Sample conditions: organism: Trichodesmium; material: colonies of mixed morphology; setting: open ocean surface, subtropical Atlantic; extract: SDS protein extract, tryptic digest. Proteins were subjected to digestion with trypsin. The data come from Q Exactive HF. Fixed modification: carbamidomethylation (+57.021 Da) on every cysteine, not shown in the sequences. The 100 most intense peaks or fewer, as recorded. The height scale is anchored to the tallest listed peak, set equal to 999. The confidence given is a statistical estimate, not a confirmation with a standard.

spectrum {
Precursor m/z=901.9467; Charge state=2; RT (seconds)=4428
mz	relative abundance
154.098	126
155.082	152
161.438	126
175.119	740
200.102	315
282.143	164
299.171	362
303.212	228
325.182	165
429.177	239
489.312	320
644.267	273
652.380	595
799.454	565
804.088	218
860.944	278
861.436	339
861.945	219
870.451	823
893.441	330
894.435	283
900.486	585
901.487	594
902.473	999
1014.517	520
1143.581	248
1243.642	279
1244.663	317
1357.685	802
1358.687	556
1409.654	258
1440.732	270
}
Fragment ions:
y1 +R 175.12
y2 +K 303.21
y4 +SV 489.31
y5 +Y 652.38
y6 +F 799.45
y10 1243.64
y11 +N 1357.69
b2 +QA 200.10
b3 +V 299.17
b3-NH3 282.14
b4-NH3 429.18
b6-NH3 644.27
parent-NH3²⁺ 893.44
y11 M+1 1358.69
Leading candidate: QAVM(ox)NTQNTFYSVKR
Estimated confidence: 99%
Lower-ranked matches: nothing close
Formula: C77H123N23O25S
Calculated mass: 1801.8781 Da
Error: +0.4 ppm
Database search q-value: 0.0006
Observed mass: 1801.879 Da